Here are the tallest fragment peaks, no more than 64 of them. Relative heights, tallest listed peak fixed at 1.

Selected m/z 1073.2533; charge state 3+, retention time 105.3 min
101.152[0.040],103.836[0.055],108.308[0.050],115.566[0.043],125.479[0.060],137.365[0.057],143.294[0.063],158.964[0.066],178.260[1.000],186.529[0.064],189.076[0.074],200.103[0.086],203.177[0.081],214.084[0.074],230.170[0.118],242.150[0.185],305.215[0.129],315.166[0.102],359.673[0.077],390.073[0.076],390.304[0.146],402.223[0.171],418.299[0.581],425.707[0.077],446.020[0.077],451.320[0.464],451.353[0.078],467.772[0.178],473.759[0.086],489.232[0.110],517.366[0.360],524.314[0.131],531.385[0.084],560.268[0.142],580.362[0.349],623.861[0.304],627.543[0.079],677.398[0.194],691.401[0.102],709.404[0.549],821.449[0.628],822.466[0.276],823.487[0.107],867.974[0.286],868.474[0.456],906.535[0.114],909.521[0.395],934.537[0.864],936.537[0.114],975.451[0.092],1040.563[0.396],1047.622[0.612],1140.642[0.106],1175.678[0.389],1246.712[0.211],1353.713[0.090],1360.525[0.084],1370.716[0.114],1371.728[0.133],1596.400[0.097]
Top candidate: (+304.21)-IVC(+57.02)SGLLQASSSNLISGSVMSIEEK(+304.21) (near certain, 99%)
Calculated mass: 3216.7231 Da; Mass error: +4.7 ppm; Explained intensity: 58%; Cleavages seen: 14 of 24; Protein: Prenylcysteine oxidase 1 (Pcyox1, Q9CQF9); Protein positions: 256-280; Taxon: Mus musculus; Neutral mass: 3216.738 Da; Order not fixed by the main ion series: S4-G5, S10-I15, S16-V19, S21-I22
Fragment matches:
451.320  y1
580.362  y2
709.404  y3
909.521  y5
1040.563  y6
1370.716  y10
418.299  b1
517.366  b2
677.398  b3
821.449  b5
934.537  b6
1047.622  b7
1175.678  b8
1246.712  b9
691.401  y3-H2O
390.304  a1
906.535  a6
200.103  internal QA
242.150  internal LQ
315.166  internal SNL
305.215  intact tag
1371.728  y10 isotope

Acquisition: This sample is of Mus musculus origin. Experimental condition: material: heart. The peptides result from digestion with trypsin. Which instrument and fragmentation? Orbitrap Fusion Lumos and HCD.